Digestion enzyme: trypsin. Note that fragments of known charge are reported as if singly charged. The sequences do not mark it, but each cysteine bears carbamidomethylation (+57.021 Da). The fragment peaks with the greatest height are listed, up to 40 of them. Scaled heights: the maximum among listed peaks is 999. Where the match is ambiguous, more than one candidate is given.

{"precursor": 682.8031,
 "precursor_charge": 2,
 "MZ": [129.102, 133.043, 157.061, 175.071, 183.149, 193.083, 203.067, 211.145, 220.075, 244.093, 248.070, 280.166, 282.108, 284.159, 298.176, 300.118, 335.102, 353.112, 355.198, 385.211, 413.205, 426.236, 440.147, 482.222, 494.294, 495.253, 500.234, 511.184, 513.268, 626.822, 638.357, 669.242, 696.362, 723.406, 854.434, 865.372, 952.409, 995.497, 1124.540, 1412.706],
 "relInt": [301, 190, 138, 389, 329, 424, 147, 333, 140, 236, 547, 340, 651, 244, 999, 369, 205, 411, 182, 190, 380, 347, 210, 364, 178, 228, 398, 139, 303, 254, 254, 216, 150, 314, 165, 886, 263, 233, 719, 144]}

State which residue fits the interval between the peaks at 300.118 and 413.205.
Difference 113.087, in line with leucine or isoleucine (L/I) (residue mass 113.084).

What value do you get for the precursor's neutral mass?
Mass (neutral) 1363.592 Da, computed as (m/z − 1.00728) × 2.

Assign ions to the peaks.
193.083,y2 +SS
353.112,y3 +C
440.147,y4 +S
511.184,y5 +A
669.242,y7 +SA
865.372,y9 +PV
952.409,y10 +S
203.067,b2 +DS
300.118,b3 +P
413.205,b4 +L
500.234,b5 +S
696.362,b7 +PV
854.434,b9 +SA
335.102,y3-H2O
282.108,b3-H2O
482.222,b5-H2O
175.071,a2
385.211,a4
183.149,internal PL-CO
211.145,internal PL
220.075,internal SC-CO
248.070,internal SC
280.166,internal SPL-H2O
284.159,internal SPV
298.176,internal SPL
355.198,internal PVSA
426.236,internal PVSAA
513.268,internal PVSAAS
133.043,immonium C(cam)

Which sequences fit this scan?
DSPLSPVSAASCSS
Probability correct: 99%

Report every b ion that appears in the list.
b2, b3, b4, b5, b7 and b9.